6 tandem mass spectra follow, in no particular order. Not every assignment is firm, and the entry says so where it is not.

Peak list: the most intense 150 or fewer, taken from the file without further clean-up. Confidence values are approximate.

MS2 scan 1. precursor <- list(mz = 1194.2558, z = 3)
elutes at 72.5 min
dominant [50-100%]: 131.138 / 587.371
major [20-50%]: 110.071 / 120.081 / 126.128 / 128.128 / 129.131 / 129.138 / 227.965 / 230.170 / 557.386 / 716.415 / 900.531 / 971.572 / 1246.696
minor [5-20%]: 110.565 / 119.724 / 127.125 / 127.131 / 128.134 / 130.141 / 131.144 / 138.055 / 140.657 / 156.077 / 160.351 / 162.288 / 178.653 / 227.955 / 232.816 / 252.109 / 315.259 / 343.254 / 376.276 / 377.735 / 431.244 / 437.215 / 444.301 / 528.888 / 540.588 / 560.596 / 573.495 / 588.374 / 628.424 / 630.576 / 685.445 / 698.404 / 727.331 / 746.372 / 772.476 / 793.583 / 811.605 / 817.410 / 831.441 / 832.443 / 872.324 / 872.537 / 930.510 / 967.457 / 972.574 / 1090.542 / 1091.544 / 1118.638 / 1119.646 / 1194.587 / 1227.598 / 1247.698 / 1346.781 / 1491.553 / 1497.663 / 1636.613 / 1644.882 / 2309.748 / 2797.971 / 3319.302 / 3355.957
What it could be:
- (tmt)-LTLAGSQAFQVNDGSDYLENHC(cam)VDEPNK(tmt) via the M+1 peak: 0.95
Peaks accounted for: y1 (376.276), y3 (587.371), y4 (716.415), y5 (831.441), y6 (930.510), y7 (1090.542), y8 (1227.598), b1 (343.254), b2 (444.301), b3 (557.386), b4 (628.424), b5 (685.445), b6 (772.476), b7 (900.531), b8 (971.572), b9 (1118.638), b10 (1246.696), y4-H2O (698.404), y10-NH3 2+ (727.331), a1 (315.259), a7 (872.537), int. NH (252.109), imm. H (110.071), imm. F (120.081), cleaved tag (230.170), reporter (126.128), reporter (127.125), reporter (127.131), reporter (128.128), reporter (128.134), reporter (129.131), reporter (129.138), reporter (130.141), reporter (131.138), reporter (131.144), y3 isotope (588.374), y5 isotope (832.443), b8 isotope (972.574), y7 isotope (1091.544), b9 isotope (1119.646), b10 isotope (1247.698)

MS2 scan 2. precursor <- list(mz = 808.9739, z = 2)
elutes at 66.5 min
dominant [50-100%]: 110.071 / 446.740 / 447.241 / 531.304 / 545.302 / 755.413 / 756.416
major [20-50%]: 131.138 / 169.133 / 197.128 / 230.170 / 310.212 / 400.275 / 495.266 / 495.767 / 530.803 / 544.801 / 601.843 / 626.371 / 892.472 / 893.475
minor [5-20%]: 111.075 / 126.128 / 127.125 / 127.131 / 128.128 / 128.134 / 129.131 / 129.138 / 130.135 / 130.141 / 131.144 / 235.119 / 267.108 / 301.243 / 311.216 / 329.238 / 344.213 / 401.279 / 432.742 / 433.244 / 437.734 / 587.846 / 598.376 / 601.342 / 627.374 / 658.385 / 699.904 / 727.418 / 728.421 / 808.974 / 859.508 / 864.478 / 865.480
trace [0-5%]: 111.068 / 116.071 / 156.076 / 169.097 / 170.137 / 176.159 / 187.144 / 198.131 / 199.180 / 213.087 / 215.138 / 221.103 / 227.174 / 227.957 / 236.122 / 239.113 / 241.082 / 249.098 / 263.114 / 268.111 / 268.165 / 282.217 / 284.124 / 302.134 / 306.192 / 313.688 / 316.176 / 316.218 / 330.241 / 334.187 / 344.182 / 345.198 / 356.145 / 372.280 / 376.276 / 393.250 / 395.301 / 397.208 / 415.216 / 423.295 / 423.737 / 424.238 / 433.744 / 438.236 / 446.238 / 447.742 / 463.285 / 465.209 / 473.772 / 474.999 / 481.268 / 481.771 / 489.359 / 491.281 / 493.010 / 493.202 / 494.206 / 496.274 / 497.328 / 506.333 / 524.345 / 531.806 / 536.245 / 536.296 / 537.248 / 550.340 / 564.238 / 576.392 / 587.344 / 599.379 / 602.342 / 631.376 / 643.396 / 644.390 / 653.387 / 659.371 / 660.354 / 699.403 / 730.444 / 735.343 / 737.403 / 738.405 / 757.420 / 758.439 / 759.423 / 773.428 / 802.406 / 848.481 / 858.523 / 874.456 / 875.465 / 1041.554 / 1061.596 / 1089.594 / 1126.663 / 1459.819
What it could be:
- (tmt)-NFPAVPAN(deam)SLK(tmt): 0.35
Peaks accounted for: y1 (376.276), y2 (489.359), y3 (576.392), y6 (859.508), y9 (1126.663), b1 (344.213), b2 (491.281), b4 (659.371), b5 (758.439), b8 (1041.554), a1 (316.218), a2 (463.285), a4 (631.376), a5 (730.444), precursor 2+ (808.974), cleaved tag (230.170), reporter (126.128), reporter (127.125), reporter (127.131), reporter (128.128), reporter (128.134), reporter (129.131), reporter (129.138), reporter (130.135), reporter (130.141), reporter (131.138), reporter (131.144)

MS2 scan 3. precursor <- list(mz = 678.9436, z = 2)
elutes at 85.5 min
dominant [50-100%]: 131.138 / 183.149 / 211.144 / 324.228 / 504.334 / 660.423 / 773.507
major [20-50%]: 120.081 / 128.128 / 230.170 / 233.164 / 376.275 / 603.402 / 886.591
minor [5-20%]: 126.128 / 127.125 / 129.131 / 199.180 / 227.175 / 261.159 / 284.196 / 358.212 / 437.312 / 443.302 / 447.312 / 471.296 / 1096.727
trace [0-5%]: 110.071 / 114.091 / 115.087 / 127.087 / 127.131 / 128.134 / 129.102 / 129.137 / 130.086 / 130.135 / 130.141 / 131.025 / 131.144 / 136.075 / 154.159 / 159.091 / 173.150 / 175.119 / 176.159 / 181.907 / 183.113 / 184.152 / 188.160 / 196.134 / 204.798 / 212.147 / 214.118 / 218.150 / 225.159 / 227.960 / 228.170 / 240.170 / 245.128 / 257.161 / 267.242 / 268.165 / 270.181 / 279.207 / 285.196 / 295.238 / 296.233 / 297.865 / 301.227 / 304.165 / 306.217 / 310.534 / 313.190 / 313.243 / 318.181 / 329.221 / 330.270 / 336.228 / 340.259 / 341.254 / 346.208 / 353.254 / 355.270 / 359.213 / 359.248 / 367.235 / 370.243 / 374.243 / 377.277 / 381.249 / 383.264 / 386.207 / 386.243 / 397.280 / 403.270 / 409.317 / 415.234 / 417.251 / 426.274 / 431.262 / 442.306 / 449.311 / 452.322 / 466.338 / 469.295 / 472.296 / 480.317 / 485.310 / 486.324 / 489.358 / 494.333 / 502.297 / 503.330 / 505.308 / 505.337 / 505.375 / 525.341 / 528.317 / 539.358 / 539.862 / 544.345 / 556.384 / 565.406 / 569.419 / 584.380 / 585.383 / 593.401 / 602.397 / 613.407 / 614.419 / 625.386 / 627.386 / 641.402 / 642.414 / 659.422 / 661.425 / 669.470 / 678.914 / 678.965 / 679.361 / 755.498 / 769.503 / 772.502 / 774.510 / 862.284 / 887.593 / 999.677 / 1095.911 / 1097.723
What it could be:
- FLPILLGVGAK(tmt): 0.99
Peaks accounted for: y1 (376.275), y2 (447.312), y3 (504.334), y4 (603.402), y5 (660.423), y6 (773.507), y7 (886.591), y8 (999.677), y9 (1096.727), b2 (261.159), b3 (358.212), b4 (471.296), b5 (584.380), y1-NH3 (359.248), y3-H2O (486.324), a2 (233.164), a4 (443.302), a5 (556.384), int. LP-CO (183.149), int. IL-CO (199.180), int. LP (211.144), int. GVG (214.118), int. IL (227.175), int. LGV (270.181), int. LLG (284.196), int. LPI (324.228), int. ILL (340.259), int. LLGV (383.264), int. ILLG (397.280), int. LPIL (437.312), int. PILLG (494.333), int. PILLGV (593.401), imm. F (120.081), cleaved tag (230.170), reporter (126.128), reporter (127.125), reporter (127.131), reporter (128.128), reporter (128.134), reporter (129.131), reporter (129.137), reporter (130.135), reporter (130.141), reporter (131.138), reporter (131.144), int. LP-CO isotope (184.152), int. LP isotope (212.147), b3 isotope (359.213), y1 isotope (377.277), b4 isotope (472.296), y3 isotope (505.337), b5 isotope (585.383), y5 isotope (661.425), y6 isotope (774.510), y7 isotope (887.593), y9 isotope (1097.723)

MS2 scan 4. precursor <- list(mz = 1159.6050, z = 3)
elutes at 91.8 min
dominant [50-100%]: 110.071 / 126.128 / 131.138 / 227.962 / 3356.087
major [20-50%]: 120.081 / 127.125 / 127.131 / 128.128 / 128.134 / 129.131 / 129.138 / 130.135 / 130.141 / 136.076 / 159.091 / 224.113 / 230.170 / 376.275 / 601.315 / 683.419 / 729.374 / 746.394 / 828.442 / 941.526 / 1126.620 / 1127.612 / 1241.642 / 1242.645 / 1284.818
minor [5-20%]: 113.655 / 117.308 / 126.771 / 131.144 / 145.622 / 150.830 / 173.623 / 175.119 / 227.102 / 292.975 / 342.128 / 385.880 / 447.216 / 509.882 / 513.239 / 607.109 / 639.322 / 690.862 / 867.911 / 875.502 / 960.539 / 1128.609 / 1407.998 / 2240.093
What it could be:
- (tmt)-NAADGAVLWNHLIQDC(cam)ELVSSPTAPLLNAR via the M+2 peak: 0.85
Peaks accounted for: y1 (175.119), y6 (683.419), y11 (1126.620), b4 (601.315), b6 (729.374), b7 (828.442), b8 (941.526), b9 (1127.612), b10 (1241.642), b12 2+ (746.394), imm. H (110.071), imm. W (159.091), cleaved tag (230.170), reporter (126.128), reporter (127.125), reporter (127.131), reporter (128.128), reporter (128.134), reporter (129.131), reporter (129.138), reporter (130.135), reporter (130.141), reporter (131.138), reporter (131.144), b9 isotope (1128.609), b10 isotope (1242.645)

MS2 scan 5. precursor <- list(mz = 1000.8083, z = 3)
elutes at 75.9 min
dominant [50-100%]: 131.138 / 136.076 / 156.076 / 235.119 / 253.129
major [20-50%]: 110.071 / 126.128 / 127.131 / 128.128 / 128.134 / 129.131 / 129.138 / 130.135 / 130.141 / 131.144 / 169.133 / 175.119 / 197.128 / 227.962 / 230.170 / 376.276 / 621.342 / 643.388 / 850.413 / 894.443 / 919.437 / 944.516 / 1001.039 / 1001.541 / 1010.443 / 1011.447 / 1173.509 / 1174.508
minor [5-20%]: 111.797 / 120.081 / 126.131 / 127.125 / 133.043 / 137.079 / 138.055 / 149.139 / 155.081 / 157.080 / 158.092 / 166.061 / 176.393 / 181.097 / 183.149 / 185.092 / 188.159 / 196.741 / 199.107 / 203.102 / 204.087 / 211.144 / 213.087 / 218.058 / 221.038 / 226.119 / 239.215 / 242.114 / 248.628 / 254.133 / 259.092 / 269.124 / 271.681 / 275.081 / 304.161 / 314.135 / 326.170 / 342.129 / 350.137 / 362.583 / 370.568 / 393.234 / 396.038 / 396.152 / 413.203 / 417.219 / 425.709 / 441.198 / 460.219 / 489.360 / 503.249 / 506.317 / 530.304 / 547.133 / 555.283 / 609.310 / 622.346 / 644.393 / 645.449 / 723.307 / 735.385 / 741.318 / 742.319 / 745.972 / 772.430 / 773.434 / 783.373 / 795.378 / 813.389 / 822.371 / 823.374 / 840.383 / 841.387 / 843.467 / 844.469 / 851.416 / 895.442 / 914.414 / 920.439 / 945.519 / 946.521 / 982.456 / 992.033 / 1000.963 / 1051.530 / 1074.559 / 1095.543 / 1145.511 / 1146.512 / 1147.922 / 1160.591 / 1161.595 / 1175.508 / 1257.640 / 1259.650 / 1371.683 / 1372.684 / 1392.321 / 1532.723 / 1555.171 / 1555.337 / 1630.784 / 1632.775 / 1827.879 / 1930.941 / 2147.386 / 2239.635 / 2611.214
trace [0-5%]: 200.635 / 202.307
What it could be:
- (tmt)-YLDNDC(cam)YPVVC(cam)GGPSETAELLNQR via the M+1 peak: 0.99
Peaks accounted for: y1 (175.119), y3 (417.219), y4 (530.304), y5 (643.388), y6 (772.430), y7 (843.467), y8 (944.516), y10 (1160.591), y11 (1257.640), y13 (1371.683), y15 (1630.784), b1 (393.234), b2 (506.317), b3 (621.342), b4 (735.385), b5 (850.413), b6 (1010.443), b7 (1173.509), y1-NH3 (158.092), a7 (1145.511), int. GPS (242.114), int. C(cam)GG (275.081), int. PSE (314.135), imm. C(cam) (133.043), imm. Y (136.076), cleaved tag (230.170), reporter (126.128), reporter (126.131), reporter (127.125), reporter (127.131), reporter (128.128), reporter (128.134), reporter (129.131), reporter (129.138), reporter (130.135), reporter (130.141), reporter (131.138), reporter (131.144), imm. Y isotope (137.079), b3 isotope (622.346), y5 isotope (644.393), y6 isotope (773.434), y7 isotope (844.469), b5 isotope (851.416), y8 isotope (945.519), y8 2nd isotope (946.521), b6 isotope (1011.447), a7 isotope (1146.512), y10 isotope (1161.595), b7 isotope (1174.508), b7 2nd isotope (1175.508), y13 isotope (1372.684)

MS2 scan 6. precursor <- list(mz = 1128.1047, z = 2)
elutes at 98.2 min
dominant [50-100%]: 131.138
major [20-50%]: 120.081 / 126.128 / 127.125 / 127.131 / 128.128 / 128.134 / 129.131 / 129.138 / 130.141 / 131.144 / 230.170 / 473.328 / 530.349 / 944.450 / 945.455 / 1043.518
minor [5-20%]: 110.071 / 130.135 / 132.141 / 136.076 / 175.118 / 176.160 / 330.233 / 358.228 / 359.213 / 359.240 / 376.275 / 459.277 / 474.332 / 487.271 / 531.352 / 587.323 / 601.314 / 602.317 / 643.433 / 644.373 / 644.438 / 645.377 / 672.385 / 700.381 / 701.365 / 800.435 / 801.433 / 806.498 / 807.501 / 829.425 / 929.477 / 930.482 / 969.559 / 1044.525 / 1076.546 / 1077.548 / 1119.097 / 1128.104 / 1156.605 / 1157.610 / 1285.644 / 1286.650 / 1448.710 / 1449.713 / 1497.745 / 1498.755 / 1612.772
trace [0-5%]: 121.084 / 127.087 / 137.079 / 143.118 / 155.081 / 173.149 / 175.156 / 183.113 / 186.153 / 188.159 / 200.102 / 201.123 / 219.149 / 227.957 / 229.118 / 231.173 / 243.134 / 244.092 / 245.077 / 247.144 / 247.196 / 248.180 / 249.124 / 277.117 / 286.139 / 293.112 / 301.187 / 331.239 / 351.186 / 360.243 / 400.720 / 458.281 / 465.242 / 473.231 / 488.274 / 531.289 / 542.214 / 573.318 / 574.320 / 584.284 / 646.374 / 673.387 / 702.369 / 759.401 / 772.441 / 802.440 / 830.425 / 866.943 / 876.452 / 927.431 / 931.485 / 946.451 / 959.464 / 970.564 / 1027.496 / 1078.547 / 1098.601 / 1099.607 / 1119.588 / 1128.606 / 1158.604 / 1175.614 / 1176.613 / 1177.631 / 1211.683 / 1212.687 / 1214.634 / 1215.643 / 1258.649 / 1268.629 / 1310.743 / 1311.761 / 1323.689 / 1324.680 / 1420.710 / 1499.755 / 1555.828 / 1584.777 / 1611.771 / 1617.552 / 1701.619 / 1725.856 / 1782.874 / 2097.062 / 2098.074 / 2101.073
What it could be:
- (tmt)-QENVEDVLEYYLGPK(tmt) via the M+1 peak: 0.99
Peaks accounted for: y1 (376.275), y2 (473.328), y3 (530.349), y4 (643.433), y5 (806.498), y6 (969.559), y7 (1098.601), y8 (1211.683), y9 (1310.743), b1 (358.228), b2 (487.271), b3 (601.314), b4 (700.381), b5 (829.425), b6 (944.450), b7 (1043.518), b8 (1156.605), b9 (1285.644), b10 (1448.710), b11 (1611.771), b3-NH3 (584.284), b6-NH3 (927.431), b9-NH3 (1268.629), a1 (330.233), a2 (459.277), a3 (573.318), a4 (672.385), a5 (801.433), a8 (1128.606), a10 (1420.710), precursor-NH3 2+ (1119.097), int. GP-CO (127.087), int. GP (155.081), int. VE-CO (201.123), int. VE (229.118), int. LE (243.134), int. EN (244.092), int. ED (245.077), int. EY (293.112), imm. Y (136.076), cleaved tag (230.170), reporter (126.128), reporter (127.125), reporter (127.131), reporter (128.128), reporter (128.134), reporter (129.131), reporter (129.138), reporter (130.135), reporter (130.141), reporter (131.138), reporter (131.144), reporter isotope (132.141), imm. Y isotope (137.079), cleaved tag isotope (231.173), a1 isotope (331.239), y2 isotope (474.332), b2 isotope (488.274), y3 isotope (531.352), a3 isotope (574.320), b3 isotope (602.317), y4 isotope (644.438), a4 isotope (673.387), a5 isotope (802.440), y5 isotope (807.501), b5 isotope (830.425), b6 isotope (945.455), b6 2nd isotope (946.451), y6 isotope (970.564), b7 isotope (1044.525), y7 isotope (1099.607), b8 isotope (1157.610), b8 2nd isotope (1158.604), y8 isotope (1212.687), b9 isotope (1286.650), b10 isotope (1449.713), b11 isotope (1612.772)

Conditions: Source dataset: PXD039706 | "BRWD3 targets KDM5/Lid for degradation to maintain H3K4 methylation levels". Species of origin: Drosophila melanogaster. Recorded for this sample: material: embryos; time: 18-24 h after egg laying; extract: anti-HA immunoprecipitation; mixed conditions: BRWD3-HA IP and Oregon-R control IP, 3 replicates each. The digestion used trypsin. Instrument used: Orbitrap Fusion. Fragmentation used: HCD.